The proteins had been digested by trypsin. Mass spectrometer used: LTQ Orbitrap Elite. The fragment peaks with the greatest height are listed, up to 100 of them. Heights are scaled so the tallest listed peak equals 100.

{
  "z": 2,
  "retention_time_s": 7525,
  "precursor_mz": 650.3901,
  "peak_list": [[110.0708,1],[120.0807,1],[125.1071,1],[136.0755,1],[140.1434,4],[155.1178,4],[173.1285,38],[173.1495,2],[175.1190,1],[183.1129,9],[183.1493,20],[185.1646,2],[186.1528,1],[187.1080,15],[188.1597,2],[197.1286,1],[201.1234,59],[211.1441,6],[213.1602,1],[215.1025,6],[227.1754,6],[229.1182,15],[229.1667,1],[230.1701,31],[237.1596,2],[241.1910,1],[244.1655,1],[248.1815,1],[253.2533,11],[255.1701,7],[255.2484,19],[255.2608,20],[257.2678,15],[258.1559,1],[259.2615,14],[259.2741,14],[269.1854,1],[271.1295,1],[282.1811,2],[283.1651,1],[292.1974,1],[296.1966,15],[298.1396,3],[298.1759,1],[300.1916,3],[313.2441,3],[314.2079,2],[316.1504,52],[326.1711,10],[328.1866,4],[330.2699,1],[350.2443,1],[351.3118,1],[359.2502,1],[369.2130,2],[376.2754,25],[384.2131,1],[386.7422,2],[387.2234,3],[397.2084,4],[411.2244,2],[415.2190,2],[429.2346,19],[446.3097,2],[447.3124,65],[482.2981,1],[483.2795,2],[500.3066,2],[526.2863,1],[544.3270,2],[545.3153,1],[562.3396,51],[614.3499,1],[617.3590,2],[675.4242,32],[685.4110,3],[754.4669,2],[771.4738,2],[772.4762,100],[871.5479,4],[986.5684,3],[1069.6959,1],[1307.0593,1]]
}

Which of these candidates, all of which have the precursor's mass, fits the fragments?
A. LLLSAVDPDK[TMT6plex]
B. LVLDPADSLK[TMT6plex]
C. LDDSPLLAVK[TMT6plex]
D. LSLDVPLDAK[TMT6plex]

Best fit: D
Number of matched b and y ions: 2 for A, 2 for B, 2 for C and 11 for D.

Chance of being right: 0.99
Annotation:
mz,ion
772.4762,y5
447.3124,y2
201.1234,b2
316.1504,int. SLD
562.3396,y3
173.1285,a2
675.4242,y4
230.1701,intact tag
376.2754,y1
183.1493,int. PL-CO
429.2346,b4
296.1966,b3-H2O
229.1182,int. LD
187.1080,int. DV-CO
326.1711,int. PLD
183.1129,b2-H2O
215.1025,int. DV
211.1441,int. PL
328.1866,int. LDV
397.2084,int. PLDA
871.5479,y6
986.5684,y7
298.1396,int. SLD-H2O
415.2190,int. SLDV
386.7422,y5++
754.4669,y5-H2O
411.2244,b4-H2O
314.2079,b3
544.3270,y3-H2O
545.3153,y3-NH3
359.2502,y1-NH3
197.1286,int. VP